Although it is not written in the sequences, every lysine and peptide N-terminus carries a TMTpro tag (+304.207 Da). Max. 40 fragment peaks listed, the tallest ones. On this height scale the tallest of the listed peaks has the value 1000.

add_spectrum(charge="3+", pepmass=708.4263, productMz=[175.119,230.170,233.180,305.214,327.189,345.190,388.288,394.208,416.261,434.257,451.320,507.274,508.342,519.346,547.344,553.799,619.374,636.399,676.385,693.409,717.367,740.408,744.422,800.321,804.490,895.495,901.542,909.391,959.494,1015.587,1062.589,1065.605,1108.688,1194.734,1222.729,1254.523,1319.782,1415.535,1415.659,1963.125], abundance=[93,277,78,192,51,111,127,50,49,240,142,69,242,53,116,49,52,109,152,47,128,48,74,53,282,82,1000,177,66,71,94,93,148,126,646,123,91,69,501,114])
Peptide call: EIEKNPPAQGK
Est. probability: 99%
Formula: C76[13C]21H162N18[15N]6O27; Theoretical neutral mass: 2122.2568 Da; Bonds covered: 9 of 10; Residues the ladder does not order: P7-A8
Annotated peaks: 901.542 (y6), 1222.729 (b5), 804.490 (y5), 508.342 (y2), 434.257 (b1), 305.214 (intact tag), 676.385 (b3), 1108.688 (b4), 451.320 (y1), 1194.734 (a5), 547.344 (b2), 636.399 (y3), 1319.782 (b6), 1015.587 (y7), 519.346 (a2), 619.374 (y3-NH3), 394.208 (int(PPAQ))

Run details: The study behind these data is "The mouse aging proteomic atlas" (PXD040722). Derived from Mus musculus. Sample conditions: strain: C57BL/6J; genotype: wild type; mixed in run: ages 6, 15, 24 and 30 months. Protease for the digest: trypsin. The instrument in this experiment was Orbitrap Fusion Lumos.